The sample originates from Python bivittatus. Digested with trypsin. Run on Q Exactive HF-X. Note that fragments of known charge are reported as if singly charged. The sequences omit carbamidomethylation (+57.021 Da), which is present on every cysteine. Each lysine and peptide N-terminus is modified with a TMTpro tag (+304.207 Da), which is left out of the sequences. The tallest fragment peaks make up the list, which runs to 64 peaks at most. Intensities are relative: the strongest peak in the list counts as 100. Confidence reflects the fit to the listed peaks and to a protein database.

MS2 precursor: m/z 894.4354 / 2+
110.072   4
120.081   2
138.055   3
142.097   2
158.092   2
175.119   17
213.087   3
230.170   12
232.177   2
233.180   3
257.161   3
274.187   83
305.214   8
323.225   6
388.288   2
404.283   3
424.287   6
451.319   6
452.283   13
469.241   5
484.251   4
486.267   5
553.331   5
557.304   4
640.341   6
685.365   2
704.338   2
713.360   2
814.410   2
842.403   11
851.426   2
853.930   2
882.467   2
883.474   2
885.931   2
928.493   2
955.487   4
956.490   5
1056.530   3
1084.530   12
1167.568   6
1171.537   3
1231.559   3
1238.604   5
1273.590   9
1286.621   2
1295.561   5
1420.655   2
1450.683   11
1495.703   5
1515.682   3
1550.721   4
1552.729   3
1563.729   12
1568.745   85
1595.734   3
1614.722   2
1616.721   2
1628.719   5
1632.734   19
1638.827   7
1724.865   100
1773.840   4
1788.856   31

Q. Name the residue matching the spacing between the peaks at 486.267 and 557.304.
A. The interval measures 71.037 and matches alanine (A), residue mass 71.037.

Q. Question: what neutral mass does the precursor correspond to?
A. Applying (m/z − 1.00728) × 2 yields 1786.856 Da.

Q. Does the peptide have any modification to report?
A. Yes. To report: oxidation on M7.

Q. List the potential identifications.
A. FTCEIEM[+15.9949]APDVR (prob. 99%)

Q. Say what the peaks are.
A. 120.081: immonium F | 158.092: y1-NH3 | 175.119: y1 | 257.161: y2-NH3 | 274.187: y2 | 305.214: intact tag | 424.287: a1 | 452.283: b1 | 469.241: y4-NH3 | 486.267: y4 | 553.331: b2 | 557.304: y5 | 640.341: y6-CH4SO | 685.365: a3 | 704.338: y6 | 713.360: b3 | 814.410: a4 | 842.403: b4 | 882.467: y8-CH4SO | 955.487: b5 | 1056.530: a6 | 1084.530: b6 | 1167.568: b7-CH4SO | 1171.537: y10-CH4SO | 1231.559: b7 | 1238.604: b8-CH4SO | 1450.683: b10-CH4SO | 1595.734: b11-H2O

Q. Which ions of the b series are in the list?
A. b1, b2, b3, b4, b5, b6 and b7.

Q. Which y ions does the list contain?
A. y1, y2, y4, y5 and y6.